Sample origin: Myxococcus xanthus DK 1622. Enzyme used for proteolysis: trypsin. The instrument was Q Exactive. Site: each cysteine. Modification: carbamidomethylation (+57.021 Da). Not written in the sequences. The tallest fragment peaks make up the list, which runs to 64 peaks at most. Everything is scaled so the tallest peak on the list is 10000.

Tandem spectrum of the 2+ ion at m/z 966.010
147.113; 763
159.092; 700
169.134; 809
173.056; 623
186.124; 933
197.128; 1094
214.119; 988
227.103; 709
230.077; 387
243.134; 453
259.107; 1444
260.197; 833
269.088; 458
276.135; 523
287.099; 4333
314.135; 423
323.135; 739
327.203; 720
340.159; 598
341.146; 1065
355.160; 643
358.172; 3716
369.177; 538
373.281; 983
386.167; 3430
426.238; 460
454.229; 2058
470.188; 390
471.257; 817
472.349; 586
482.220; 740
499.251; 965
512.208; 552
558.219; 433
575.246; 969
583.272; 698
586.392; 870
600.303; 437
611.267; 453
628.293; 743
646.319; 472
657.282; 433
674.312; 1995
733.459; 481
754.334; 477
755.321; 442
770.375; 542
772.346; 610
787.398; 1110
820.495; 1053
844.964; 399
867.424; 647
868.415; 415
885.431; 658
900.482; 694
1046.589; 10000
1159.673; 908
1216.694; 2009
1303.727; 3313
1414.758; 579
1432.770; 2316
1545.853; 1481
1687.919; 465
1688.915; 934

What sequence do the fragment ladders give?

Converting the precursor at m/z 966.010 (2+) to neutral mass gives 1930.005 Da.

y series read C-terminus first; origin at water plus a proton (19.018):
y1 147.113: +128.095 = K
y2 260.197: +113.084 = L/I
y3 373.281: +113.084 = L/I
y4 472.349: +99.068 = V
y5 586.392: +114.043 = N
y6 733.459: +147.067 = F
y7 820.495: +87.036 = S
y9 1046.589: +226.094 = maybe E + P; order not shown
y10 1159.673: +113.084 = L/I
y11 1216.694: +57.021 = G
y12 1303.727: +87.033 = S
y13 1432.770: +129.043 = E
y14 1545.853: +113.083 = L/I
What remains between the final y ion and the whole peptide (MH+)? 385.16 = an unread stretch

b ladder, read from the N-terminal end, beginning with a proton (1.007):
b2 173.056: +172.049 = maybe D + G; order not shown
b3 287.099: +114.043 = N
b4 386.167: +99.068 = V
b5 499.251: +113.084 = L/I
b6 628.293: +129.042 = E
b8 772.346: +144.053 = maybe G + S; order not shown
b9 885.431: +113.085 = L/I

Putting the steps together: <172.049>NVLESGL<226.094>SFNVLLK. This is not a full sequence. Any L could be I.

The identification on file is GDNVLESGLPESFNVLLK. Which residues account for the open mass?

- GD: calculated 172.048, observed 172.049
- PE: calculated 226.095, observed 226.094
Calculated mass 1930.005 Da; observed 1930.005 Da.

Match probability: 99%
Fragment assignments: 147.113 = y1, 173.056 = b2, 186.124 = NV-28 internal, 214.119 = NV internal, 227.103 = PE internal, 230.077 = DN internal, 243.134 = LE internal, 259.107 = a3, 260.197 = y2, 269.088 = b3-18, 287.099 = b3, 314.135 = PES internal, 327.203 = NVL internal, 358.172 = a4, 373.281 = y3, 386.167 = b4, 471.257 = a5, 472.349 = y4, 482.220 = b5-17, 499.251 = b5, 575.246 = PESFN internal, 586.392 = y5, 600.303 = a6, 611.267 = b6-17, 628.293 = b6, 674.312 = PESFNV internal, 733.459 = y6, 754.334 = b8-18, 755.321 = b8-17, 772.346 = b8, 820.495 = y7, 867.424 = b9-18, 885.431 = b9, 1046.589 = y9, 1159.673 = y10, 1216.694 = y11, 1303.727 = y12, 1414.758 = y13-18, 1432.770 = y13, 1545.853 = y14